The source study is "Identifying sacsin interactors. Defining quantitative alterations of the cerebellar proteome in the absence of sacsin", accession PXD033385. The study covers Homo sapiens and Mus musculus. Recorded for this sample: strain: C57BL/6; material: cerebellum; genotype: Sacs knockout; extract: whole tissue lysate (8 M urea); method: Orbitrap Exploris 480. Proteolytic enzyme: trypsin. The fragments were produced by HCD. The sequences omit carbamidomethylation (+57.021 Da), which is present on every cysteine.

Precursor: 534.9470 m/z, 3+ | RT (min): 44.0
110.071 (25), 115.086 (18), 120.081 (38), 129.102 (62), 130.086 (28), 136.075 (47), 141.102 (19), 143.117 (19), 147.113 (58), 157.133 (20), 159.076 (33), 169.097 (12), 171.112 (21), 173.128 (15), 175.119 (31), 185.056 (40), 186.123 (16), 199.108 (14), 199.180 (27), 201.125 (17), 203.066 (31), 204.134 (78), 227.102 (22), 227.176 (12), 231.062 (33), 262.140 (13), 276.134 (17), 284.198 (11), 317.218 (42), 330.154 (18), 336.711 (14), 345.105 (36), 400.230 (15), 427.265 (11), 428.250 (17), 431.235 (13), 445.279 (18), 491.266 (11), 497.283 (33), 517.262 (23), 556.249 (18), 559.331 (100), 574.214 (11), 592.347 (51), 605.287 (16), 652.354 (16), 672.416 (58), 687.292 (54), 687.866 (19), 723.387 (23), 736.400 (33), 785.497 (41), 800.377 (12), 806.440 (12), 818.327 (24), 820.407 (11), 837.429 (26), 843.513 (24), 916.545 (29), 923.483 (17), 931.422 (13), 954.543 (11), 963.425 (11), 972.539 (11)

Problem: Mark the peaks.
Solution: [(147.113, "y1 +K"), (559.331, "y5"), (672.416, "y6 +L"), (336.711, "y6++"), (785.497, "y7 +L"), (916.545, "y8 +M"), (652.354, "y11++ +CNI"), (687.866, "y12++ +A"), (736.400, "y13++ +P"), (491.266, "y13+++"), (574.214, "b5"), (687.292, "b6 +I"), (818.327, "b7 +M"), (931.422, "b8 +L"), (129.102, "y1-H2O"), (130.086, "y1-NH3"), (284.198, "internal-LLG")]

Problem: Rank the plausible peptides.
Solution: MPACNIMLLGAQRK, 99%